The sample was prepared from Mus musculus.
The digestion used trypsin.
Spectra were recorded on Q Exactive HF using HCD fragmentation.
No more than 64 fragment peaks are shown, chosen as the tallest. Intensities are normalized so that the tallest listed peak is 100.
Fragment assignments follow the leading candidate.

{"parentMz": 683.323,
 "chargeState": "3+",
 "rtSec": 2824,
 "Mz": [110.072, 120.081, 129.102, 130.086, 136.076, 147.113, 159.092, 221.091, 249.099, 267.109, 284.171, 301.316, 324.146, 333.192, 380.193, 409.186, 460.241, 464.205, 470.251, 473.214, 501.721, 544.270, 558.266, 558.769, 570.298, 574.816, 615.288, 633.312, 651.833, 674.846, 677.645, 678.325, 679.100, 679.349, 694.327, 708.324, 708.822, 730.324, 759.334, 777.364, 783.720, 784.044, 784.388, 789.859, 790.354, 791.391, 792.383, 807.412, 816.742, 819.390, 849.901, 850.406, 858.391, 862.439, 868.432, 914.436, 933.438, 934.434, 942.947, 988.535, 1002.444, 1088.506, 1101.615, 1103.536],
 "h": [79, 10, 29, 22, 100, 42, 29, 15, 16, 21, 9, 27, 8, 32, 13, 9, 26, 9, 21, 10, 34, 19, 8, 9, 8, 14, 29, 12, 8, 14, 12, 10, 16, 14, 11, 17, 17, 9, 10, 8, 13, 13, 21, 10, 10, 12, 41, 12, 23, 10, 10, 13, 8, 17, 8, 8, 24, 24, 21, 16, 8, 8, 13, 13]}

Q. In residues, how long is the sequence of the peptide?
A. Its length is 16 residues.

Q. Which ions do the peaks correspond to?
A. 147.113 = y1 | 333.192 = y2 | 470.251 = y3 | 633.312 = y4 | 819.390 = y5 | 933.438 = y6 | 1103.536 = y8 | 849.901 = y13^2+ | 914.436 = y14^2+ | 942.947 = y15^2+ | 221.091 = b2 | 730.324 = b6 | 409.186 = b7^2+ | 473.214 = b8^2+ | 1002.444 = b9 | 501.721 = b9^2+ | 558.266 = b10^2+ | 615.288 = b11^2+ | 708.324 = b12^2+ | 789.859 = b13^2+ | 858.391 = b14^2+ | 129.102 = y1-18 | 130.086 = y1-17 | 934.434 = y15-17^2+ | 464.205 = b8-18^2+ | 677.645 = precursor-17^3+ | 324.146 = int HW | 110.072 = immonium H | 136.076 = immonium Y | 159.092 = immonium W | 558.769 = b10^2+ 13C | 708.822 = b12^2+ 13C | 790.354 = b13^2+ 13C | 850.406 = y13^2+ 13C

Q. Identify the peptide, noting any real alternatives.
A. YGESRHSQGINWYHWK (99%)

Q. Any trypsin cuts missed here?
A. Yes, 1; the enzyme did not cut after R5.

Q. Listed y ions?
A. y1, y2, y3, y4, y5, y6, y8, y13, y14 and y15.

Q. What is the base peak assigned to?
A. The peak at m/z 136.076 is assigned to immonium Y, which represents the immonium ion of tyrosine.